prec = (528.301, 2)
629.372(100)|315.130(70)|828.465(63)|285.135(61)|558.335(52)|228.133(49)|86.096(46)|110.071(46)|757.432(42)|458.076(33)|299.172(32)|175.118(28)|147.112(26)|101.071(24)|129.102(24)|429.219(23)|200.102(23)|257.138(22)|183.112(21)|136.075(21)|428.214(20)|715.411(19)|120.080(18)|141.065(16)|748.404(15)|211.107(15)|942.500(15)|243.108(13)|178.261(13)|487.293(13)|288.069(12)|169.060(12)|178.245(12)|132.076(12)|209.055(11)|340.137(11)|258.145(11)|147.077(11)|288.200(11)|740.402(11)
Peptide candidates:
- LNAQAALQAR (firm, 99%)
Mods: none
Formula: C44H78N16O14
Theoretical neutral mass: 1054.5883 Da
Explained intensity: 48%
Backbone bonds with an ion: 7 of 9
Neutral mass: 1054.587 Da
Explained peaks: y6 629.372 | y8 828.465 | y5 558.335 | b2 228.133 | immonium L/I 86.096 | y7 757.432 | b3 299.172 | y1 175.118 | immonium Q 101.071 | int AQ 200.102 | b2-NH3 211.107 | y9 942.500 | y4 487.293 | y7-NH3 740.402

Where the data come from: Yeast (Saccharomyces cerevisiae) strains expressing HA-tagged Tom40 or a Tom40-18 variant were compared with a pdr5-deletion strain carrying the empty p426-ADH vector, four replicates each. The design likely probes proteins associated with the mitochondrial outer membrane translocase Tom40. Sample details: organism: Saccharomyces cerevisiae. The proteins had been digested by trypsin. Frag. method: HCD.